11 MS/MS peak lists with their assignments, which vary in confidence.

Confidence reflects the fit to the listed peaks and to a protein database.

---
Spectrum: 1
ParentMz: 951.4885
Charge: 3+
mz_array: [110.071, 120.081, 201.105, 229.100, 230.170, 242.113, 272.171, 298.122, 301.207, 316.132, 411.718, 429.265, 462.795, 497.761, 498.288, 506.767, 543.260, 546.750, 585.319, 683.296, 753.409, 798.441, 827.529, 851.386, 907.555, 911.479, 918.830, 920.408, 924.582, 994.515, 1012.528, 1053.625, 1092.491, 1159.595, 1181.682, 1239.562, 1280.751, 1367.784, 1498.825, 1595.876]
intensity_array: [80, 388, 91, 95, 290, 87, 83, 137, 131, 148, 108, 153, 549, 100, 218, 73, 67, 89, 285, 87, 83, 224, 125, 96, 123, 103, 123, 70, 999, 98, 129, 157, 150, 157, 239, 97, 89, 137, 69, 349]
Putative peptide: [+229.1629]-AQS[+79.9663]SPASATFPMSVQEPPTK[+229.1629]PR (55%); alternatively [+229.1629]-AQSS[+79.9663]PASATFPMSVQEPPTK[+229.1629]PR (45%)
Peaks accounted for for the leading candidate: 120.081: imm(F); 201.105: int PM-CO; 229.100: int PM; 230.170: cleaved tag; 272.171: y2; 298.122: int PMS-H2O; 301.207: b1; 316.132: int PMS; 429.265: b2; 462.795: y6²⁺; 498.288: b3-H3PO4; 543.260: int PMSVQ; 585.319: b4-H3PO4; 683.296: b4; 753.409: b6-H3PO4; 798.441: y12²⁺; 827.529: y5; 851.386: b6; 907.555: y6-NH3; 911.479: b8-H3PO4; 918.830: precursor-H3PO4³⁺; 920.408: b7-H2O; 924.582: y6; 1012.528: b9-H3PO4; 1053.625: y7; 1092.491: b9-H2O; 1159.595: b10-H3PO4; 1181.682: y8; 1239.562: b10-H2O; 1280.751: y9; 1367.784: y10; 1498.825: y11; 1595.876: y12

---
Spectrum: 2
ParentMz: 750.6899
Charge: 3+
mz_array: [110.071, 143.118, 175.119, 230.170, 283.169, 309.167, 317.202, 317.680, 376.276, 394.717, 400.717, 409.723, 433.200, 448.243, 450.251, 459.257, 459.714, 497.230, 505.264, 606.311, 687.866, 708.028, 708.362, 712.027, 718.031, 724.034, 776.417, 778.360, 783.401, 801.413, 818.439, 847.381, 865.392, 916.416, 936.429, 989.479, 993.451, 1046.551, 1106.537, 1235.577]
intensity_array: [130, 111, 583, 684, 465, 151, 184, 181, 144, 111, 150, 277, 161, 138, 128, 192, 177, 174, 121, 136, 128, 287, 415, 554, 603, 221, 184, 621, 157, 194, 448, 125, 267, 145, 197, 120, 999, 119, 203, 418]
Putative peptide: [+229.1629]-SMGTGDSAGLEVPSS[+79.9663]PHRR (90%); alternatively [+229.1629]-SMGTGDSAGLEVPS[+79.9663]SPHRR (10%)
Modified residues: a TMT 6/10/11-plex tag on the N-terminus and phosphorylation on S15; Chemical formula: C86[13C]4H150N28[15N]O34PS
Peaks accounted for for the leading candidate: 110.071: imm(H); 175.119: y1; 230.170: cleaved tag; 283.169: y4²⁺; 317.202: b1; 317.680: y5-H3PO4²⁺; 409.723: y7-H3PO4²⁺; 448.243: b2; 459.257: y8-H3PO4²⁺; 505.264: b3; 606.311: b4; 687.866: y13-H3PO4²⁺; 718.031: precursor-H3PO4³⁺; 778.360: b6; 818.439: y7-H3PO4; 847.381: b7-H2O; 865.392: b7; 916.416: y7; 936.429: b8; 989.479: b18-H3PO4²⁺; 993.451: b9; 1046.551: y9-H3PO4; 1106.537: b10; 1235.577: b11

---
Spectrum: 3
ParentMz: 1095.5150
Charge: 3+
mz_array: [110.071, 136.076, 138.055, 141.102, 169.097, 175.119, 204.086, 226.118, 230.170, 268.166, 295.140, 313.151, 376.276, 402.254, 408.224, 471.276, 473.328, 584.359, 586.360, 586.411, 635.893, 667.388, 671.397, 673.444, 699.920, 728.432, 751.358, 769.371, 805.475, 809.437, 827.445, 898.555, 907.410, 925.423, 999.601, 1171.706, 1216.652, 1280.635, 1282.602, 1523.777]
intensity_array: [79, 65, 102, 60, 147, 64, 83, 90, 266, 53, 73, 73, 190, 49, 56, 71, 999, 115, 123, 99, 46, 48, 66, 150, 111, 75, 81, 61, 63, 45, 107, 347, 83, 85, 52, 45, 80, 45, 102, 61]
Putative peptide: [+229.1629]-TAS[+79.9663]ISSS[+79.9663]PSEGTPAVGSYGC[+57.0215]TPQSLPK[+229.1629] (65%); alternatively [+229.1629]-TAS[+79.9663]ISS[+79.9663]SPSEGTPAVGSYGC[+57.0215]TPQSLPK[+229.1629] (20%); alternatively [+229.1629]-TAS[+79.9663]ISSSPSEGT[+79.9663]PAVGSYGC[+57.0215]TPQSLPK[+229.1629] (5%)
Peaks accounted for for the leading candidate: 136.076: imm(Y); 141.102: int PA-CO; 169.097: int PA; 226.118: int PQ; 230.170: cleaved tag; 268.166: int PAV; 295.140: int PQS-H2O; 313.151: int PQS; 376.276: y1; 402.254: b2; 471.276: b3-H3PO4; 473.328: y2; 584.359: b4-H3PO4; 586.411: y3; 671.397: b5-H3PO4; 673.444: y4; 751.358: b5-H2O; 769.371: b5; 898.555: y6; 925.423: b7-H3PO4; 999.601: y7; 1216.652: y9; 1523.777: y12

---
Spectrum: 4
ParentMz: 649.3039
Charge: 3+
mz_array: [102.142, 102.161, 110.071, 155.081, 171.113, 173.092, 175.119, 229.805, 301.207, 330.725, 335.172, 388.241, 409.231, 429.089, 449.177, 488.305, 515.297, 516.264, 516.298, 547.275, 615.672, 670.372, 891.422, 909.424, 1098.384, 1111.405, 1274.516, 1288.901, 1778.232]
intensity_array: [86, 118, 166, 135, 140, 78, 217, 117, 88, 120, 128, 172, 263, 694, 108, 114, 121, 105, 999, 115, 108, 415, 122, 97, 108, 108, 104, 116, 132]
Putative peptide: [+229.1629]-ASQPGPTAESQSS[+79.9663]PHR (65%); alternatively [+229.1629]-ASQPGPTAES[+79.9663]QSSPHR (10%); alternatively [+229.1629]-ASQPGPTAESQS[+79.9663]SPHR (10%)
Peaks accounted for for the leading candidate: 110.071: imm(H); 155.081: int PG; 173.092: int TA; 175.119: y1; 301.207: b1; 388.241: b2; 409.231: y3; 488.305: a3; 516.298: b3; 670.372: b5; 909.424: y8-H3PO4

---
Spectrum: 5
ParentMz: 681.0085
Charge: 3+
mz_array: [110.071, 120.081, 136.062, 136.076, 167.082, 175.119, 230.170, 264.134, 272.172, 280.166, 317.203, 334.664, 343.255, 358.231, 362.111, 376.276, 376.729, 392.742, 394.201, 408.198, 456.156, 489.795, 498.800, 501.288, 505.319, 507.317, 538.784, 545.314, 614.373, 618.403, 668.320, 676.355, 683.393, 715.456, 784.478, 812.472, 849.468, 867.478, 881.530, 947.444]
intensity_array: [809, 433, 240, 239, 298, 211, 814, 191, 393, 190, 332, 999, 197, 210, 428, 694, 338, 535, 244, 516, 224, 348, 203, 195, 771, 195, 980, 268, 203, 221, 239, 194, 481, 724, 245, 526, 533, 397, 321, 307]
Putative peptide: [+229.1629]-SPSLS[+79.9663]PSPPS[+79.9663]PIEK[+229.1629] (95%)
Modified residues: a TMT 6/10/11-plex tag on the N-terminus, phosphorylation on S5, phosphorylation on S10 and a TMT 6/10/11-plex tag on K14; Chemical formula: C79[13C]8H145N17[15N]2O32P2
Peaks accounted for: 230.170: cleaved tag; 317.203: b1; 358.231: y4²⁺; 362.111: int PPS[+79.9663]; 376.276: y1; 392.742: y5-H3PO4²⁺; 489.795: y7-H3PO4²⁺; 501.288: b3; 505.319: y2; 538.784: y7²⁺; 614.373: b4; 618.403: y3; 683.393: b5-H3PO4; 715.456: y4; 784.478: y5-H3PO4; 867.478: b7-H3PO4; 881.530: y6-H3PO4; 947.444: b7-H2O

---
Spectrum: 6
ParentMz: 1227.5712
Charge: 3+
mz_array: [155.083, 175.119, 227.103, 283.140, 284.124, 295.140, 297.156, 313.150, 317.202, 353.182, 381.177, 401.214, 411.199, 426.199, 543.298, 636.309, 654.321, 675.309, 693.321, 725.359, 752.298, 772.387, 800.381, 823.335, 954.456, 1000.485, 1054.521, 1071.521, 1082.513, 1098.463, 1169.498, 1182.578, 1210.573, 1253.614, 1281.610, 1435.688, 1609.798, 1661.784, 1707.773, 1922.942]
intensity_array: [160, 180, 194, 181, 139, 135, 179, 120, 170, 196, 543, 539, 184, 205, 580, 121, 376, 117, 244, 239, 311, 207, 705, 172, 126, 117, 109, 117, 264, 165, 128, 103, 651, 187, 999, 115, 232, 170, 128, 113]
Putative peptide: [+229.1629]-SPEPC[+57.0215]PGQQAPGPEPSQPAQELAFQAPSS[+79.9663]PER (90%); alternatively [+229.1629]-SPEPC[+57.0215]PGQQAPGPEPSQPAQELAFQAPS[+79.9663]SPER (10%)
Modified residues: a TMT 6/10/11-plex tag on the N-terminus, carbamidomethylation on C5 and phosphorylation on S29; Chemical formula: C152[13C]4H240N42[15N]O56PS
Peaks accounted for for the leading candidate: 155.083: int PG; 175.119: y1; 227.103: int PE; 283.140: int PGQ; 284.124: int GPE; 295.140: int PSQ-H2O; 297.156: int QAP; 313.150: int PSQ; 317.202: b1; 381.177: int PGPE; 401.214: y3; 411.199: int PGQQ; 426.199: int PAQE; 543.298: b3; 654.321: y6-H3PO4; 725.359: y7-H3PO4; 752.298: y6; 772.387: a5; 800.381: b5; 823.335: y7; 954.456: b7; 1000.485: y9-H3PO4; 1054.521: a8; 1071.521: y10-H3PO4; 1082.513: b8; 1098.463: y9; 1169.498: y10; 1182.578: a9; 1210.573: b9; 1253.614: a10; 1281.610: b10; 1435.688: b12; 1609.798: y15-H3PO4; 1661.784: b14; 1707.773: y15

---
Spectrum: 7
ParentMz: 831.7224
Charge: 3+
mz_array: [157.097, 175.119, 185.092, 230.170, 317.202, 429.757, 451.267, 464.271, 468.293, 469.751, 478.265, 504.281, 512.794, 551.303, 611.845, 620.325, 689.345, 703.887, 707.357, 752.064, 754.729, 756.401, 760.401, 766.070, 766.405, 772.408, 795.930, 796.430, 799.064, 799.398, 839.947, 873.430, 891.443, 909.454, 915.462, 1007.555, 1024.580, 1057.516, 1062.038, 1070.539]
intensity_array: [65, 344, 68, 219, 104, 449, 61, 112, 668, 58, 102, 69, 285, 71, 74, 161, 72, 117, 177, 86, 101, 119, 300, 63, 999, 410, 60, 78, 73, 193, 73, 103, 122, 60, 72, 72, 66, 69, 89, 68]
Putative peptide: [+229.1629]-SFSSS[+79.9663]PSPSPTPS[+79.9663]PHRPPVR (60%); alternatively [+229.1629]-SFSS[+79.9663]SPSPSPTPS[+79.9663]PHRPPVR (15%); alternatively [+229.1629]-SFSSSPS[+79.9663]PSPTPS[+79.9663]PHRPPVR (10%); alternatively [+229.1629]-SFSSSPSPS[+79.9663]PTPS[+79.9663]PHRPPVR (10%)
Peaks accounted for for the leading candidate: 157.097: int PS-CO; 175.119: y1; 185.092: int PS; 230.170: cleaved tag; 317.202: b1; 429.757: y7²⁺; 451.267: y4-NH3; 464.271: b2; 468.293: y4; 512.794: y9-H3PO4²⁺; 551.303: b3; 611.845: y11-H3PO4²⁺; 620.325: b4-H2O; 703.887: y13-H3PO4²⁺; 707.357: b5-H3PO4; 795.930: y15-H3PO4²⁺; 796.430: y15-H3PO4²⁺ 13C; 799.064: precursor-H3PO4³⁺; 799.398: precursor-H3PO4³⁺ 13C; 891.443: b7-H3PO4; 1024.580: y9-H3PO4

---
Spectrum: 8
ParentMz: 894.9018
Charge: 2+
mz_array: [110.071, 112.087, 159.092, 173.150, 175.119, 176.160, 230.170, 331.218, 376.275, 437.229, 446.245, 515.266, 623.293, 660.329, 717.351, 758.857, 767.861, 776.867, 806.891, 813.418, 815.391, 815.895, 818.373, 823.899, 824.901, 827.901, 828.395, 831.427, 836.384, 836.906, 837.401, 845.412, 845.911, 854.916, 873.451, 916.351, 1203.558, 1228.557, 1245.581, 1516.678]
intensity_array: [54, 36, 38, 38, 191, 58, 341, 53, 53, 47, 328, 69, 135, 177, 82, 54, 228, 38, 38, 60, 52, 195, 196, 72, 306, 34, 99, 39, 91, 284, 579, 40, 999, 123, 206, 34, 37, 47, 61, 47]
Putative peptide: [+229.1629]-TDS[+79.9663]TSDGRPAWMR (80%); alternatively [+229.1629]-TDSTS[+79.9663]DGRPAWMR (10%); alternatively [+229.1629]-TDST[+79.9663]SDGRPAWMR (10%)
Peaks accounted for for the leading candidate: 112.087: imm(R-NH3); 159.092: imm(W); 175.119: y1; 230.170: cleaved tag; 331.218: b1; 437.229: y7²⁺; 446.245: b2; 515.266: b3-H3PO4; 623.293: y11-H3PO4²⁺; 660.329: y5; 758.857: b12-H3PO4²⁺; 818.373: b6-H3PO4; 845.911: precursor-H3PO4²⁺; 873.451: y7; 916.351: b6; 1245.581: y11-H3PO4

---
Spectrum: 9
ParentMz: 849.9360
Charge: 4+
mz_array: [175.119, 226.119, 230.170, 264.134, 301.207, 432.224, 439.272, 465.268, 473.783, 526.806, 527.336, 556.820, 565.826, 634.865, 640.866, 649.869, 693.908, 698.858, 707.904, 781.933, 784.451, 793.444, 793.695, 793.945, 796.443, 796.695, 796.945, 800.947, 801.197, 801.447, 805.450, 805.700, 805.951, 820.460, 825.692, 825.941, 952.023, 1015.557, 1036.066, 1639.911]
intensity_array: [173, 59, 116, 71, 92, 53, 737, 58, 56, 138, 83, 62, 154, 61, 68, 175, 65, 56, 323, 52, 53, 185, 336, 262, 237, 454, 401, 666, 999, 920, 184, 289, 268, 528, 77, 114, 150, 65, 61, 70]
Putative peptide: [+229.1629]-AATATRPPGPPPAPQPPS[+79.9663]PAPSS[+79.9663]PPRPALAR (85%)
Modified residues: a TMT 6/10/11-plex tag on the N-terminus, phosphorylation on S18 and phosphorylation on S23; Chemical formula: C142[13C]4H237N42[15N]O46P2
Peaks accounted for: 175.119: y1; 230.170: cleaved tag; 301.207: b1; 439.272: y8²⁺; 473.783: y9-H3PO4²⁺; 526.806: b9²⁺; 527.336: y5; 565.826: y11-H3PO4²⁺; 649.869: y13-H3PO4²⁺; 698.858: y13²⁺; 707.904: b13²⁺; 784.451: b6-NH3; 820.460: b15²⁺; 952.023: b18-H3PO4²⁺; 1036.066: b20-H3PO4²⁺; 1639.911: b15

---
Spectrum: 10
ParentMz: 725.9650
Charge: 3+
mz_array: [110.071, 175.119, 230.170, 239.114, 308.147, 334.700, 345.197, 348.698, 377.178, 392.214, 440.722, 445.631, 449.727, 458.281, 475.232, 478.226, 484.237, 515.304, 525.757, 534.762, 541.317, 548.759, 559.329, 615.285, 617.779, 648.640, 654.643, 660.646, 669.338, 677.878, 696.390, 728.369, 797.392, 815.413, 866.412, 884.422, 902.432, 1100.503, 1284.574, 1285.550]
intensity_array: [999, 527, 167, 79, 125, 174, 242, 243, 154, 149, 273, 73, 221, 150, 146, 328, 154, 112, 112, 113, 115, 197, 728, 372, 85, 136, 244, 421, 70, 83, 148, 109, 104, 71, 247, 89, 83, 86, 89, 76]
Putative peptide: [+229.1629]-DLTHS[+79.9663]DSESS[+79.9663]LHTSDR (25%); alternatively [+229.1629]-DLTHS[+79.9663]DSES[+79.9663]SLHTSDR (25%); alternatively [+229.1629]-DLTHSDS[+79.9663]ESS[+79.9663]LHTSDR (20%); alternatively [+229.1629]-DLTHSDS[+79.9663]ES[+79.9663]SLHTSDR (20%)
Peaks accounted for for the leading candidate: 110.071: imm(H); 175.119: y1; 230.170: cleaved tag; 239.114: int TH; 308.147: y5²⁺; 345.197: b1; 348.698: b4²⁺; 377.178: y3; 440.722: b6-H3PO4²⁺; 458.281: b2; 478.226: y4; 484.237: b7-H3PO4²⁺; 541.317: b3-H2O; 548.759: b8-H3PO4²⁺; 559.329: b3; 615.285: y5; 696.390: b4; 728.369: y6; 797.392: y7-H3PO4; 884.422: y8-H3PO4; 1100.503: y10-H3PO4

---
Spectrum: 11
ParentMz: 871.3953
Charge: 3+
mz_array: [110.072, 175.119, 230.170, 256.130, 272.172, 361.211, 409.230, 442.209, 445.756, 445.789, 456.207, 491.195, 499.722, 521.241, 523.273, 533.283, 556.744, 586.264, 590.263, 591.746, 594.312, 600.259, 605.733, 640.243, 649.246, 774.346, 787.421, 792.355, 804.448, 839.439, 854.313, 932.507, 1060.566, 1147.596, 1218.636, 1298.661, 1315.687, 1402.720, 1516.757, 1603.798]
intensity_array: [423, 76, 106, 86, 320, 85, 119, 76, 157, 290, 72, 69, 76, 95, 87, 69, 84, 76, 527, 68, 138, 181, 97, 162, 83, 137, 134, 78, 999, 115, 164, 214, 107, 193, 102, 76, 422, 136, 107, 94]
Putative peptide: [+229.1629]-MC[+57.0215]S[+79.9663]PSHSNSPASQQPLANHPR (99%)
Modified residues: a TMT 6/10/11-plex tag on the N-terminus, carbamidomethylation on C2 and phosphorylation on S3; Chemical formula: C101[13C]4H168N34[15N]O37PS2
Peaks accounted for: 110.072: imm(H); 175.119: y1; 230.170: cleaved tag; 256.130: int SPA; 272.172: y2; 361.211: b1; 409.230: y3; 456.207: b6-H3PO4²⁺; 499.722: b7-H3PO4²⁺; 521.241: b2; 523.273: y4; 533.283: int PLANH; 556.744: b8-H3PO4²⁺; 590.263: b3-H3PO4; 594.312: y5; 600.259: b9-H3PO4²⁺; 605.733: b8²⁺; 640.243: b9-H2O²⁺; 649.246: b9²⁺; 774.346: b5-H3PO4; 787.421: y7-NH3; 804.448: y7; 854.313: b5-H2O; 932.507: y8; 1060.566: y9; 1147.596: y10; 1218.636: y11; 1298.661: y12-NH3; 1315.687: y12; 1402.720: y13; 1516.757: y14; 1603.798: y15

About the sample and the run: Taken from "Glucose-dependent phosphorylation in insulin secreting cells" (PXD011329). The sample under study is from Rattus norvegicus. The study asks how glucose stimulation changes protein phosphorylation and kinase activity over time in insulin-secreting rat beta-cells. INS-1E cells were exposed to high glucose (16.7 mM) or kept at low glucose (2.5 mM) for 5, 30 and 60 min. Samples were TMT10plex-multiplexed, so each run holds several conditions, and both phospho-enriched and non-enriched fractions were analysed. Digestion of the proteins employed trypsin. Measured on LTQ Orbitrap Elite.